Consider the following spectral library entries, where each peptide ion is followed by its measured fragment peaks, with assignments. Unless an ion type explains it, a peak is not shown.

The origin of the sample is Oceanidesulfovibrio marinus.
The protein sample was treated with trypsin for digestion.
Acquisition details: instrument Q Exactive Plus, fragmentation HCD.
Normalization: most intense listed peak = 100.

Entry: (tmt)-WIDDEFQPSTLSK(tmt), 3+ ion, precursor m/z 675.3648
[101.071, 13] <immonium Q>
[102.055, 6] <immonium E>
[120.081, 100] <immonium F>
[157.097, 7] <int(PS-CO)>
[167.081, 6] <int(PS-H2O)>
[185.092, 11] <int(PS)>
[230.170, 16] <intact tag>
[245.076, 4] <int(DE)>
[268.129, 15] <int(PST-H2O)>
[276.134, 12] <int(FQ)>
[286.139, 5] <int(PST)>
[330.217, 11] <y4-H2O++>
[376.275, 29] <y1>
[416.249, 8] <b1>
[431.265, 18] <y6++>
[463.307, 61] <y2>
[486.289, 5] <y7-H2O++>
[529.333, 8] <b2>
[576.391, 23] <y3>
[644.360, 12] <b3>
[677.438, 18] <y4>
[759.387, 24] <b4>
[764.471, 13] <y5>
[843.515, 5] <y6-H2O>
[860.434, 6] <a5>
[861.523, 47] <y6>
[888.429, 60] <b5>
[1007.500, 5] <a6>
[1035.498, 20] <b6>
[1135.559, 5] <a7>
[1163.556, 23] <b7>
Probability: 0.99

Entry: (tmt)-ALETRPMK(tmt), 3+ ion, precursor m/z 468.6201
[112.087, 6] <immonium R-NH3>
[230.170, 39] <intact tag>
[258.155, 4] <int(TR)>
[301.206, 10] <b1>
[302.687, 18] <y3++>
[376.275, 21] <y1>
[400.744, 27] <b5++>
[414.291, 17] <b2>
[431.261, 100] <y5++>
[507.317, 8] <y2>
[515.338, 8] <a3>
[543.333, 57] <b3>
[552.326, 5] <y7++>
[604.368, 46] <y3>
[783.452, 5] <b5-NH3>
Probability: 0.99